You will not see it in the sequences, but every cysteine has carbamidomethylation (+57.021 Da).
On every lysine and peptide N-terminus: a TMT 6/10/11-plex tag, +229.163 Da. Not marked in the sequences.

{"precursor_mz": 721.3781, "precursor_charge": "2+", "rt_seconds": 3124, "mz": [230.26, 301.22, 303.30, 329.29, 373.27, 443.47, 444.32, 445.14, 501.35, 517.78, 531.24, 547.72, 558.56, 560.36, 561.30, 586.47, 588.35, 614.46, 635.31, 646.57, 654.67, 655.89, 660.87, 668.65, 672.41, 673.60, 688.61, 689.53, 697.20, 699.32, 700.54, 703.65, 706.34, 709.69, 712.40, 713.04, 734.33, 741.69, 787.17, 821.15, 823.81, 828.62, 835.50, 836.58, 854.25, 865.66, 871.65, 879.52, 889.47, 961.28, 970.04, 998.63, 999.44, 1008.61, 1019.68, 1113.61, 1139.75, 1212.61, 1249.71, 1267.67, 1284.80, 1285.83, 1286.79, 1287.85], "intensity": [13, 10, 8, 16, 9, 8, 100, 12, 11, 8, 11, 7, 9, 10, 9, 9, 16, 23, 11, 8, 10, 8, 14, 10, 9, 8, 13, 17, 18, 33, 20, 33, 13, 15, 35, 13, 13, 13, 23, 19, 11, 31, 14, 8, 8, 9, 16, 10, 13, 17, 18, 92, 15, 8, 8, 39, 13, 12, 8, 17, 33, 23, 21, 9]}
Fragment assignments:
444.32	b2
998.63	y9
1113.61	y10
712.40	prec-H2O^2
828.62	y7
614.46	b4
1267.67	b10
871.65	b7-H2O
329.29	b1
999.44	y9 13C
889.47	b7
1139.75	b9
445.14	b2 13C
501.35	b3
301.22	a1
586.47	a4
373.27	y3-NH3
303.30	y2
1249.71	b10-H2O
Call: VDGISSTYSQR (very strong, 99%)
Modified residues: only the fixed ones; Theoretical neutral mass: 1440.7412 Da; Precursor mass error: +0.3 ppm; Cleavages seen: 7 of 10; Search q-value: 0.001; Source protein: Integrin alpha-4 (Itga4, Q00651); Protein positions: 414-424; Organism: Mus musculus

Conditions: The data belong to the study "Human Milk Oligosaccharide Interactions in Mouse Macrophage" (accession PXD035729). Species of origin: Mus musculus. Experimental condition: strain: RAW 264.7; material: macrophage cells; extract: streptavidin enrichment of probe-crosslinked proteins. Cleavage enzyme: trypsin. The method of fragmentation was CID. Expect fragment mass errors of up to 0.5 m/z.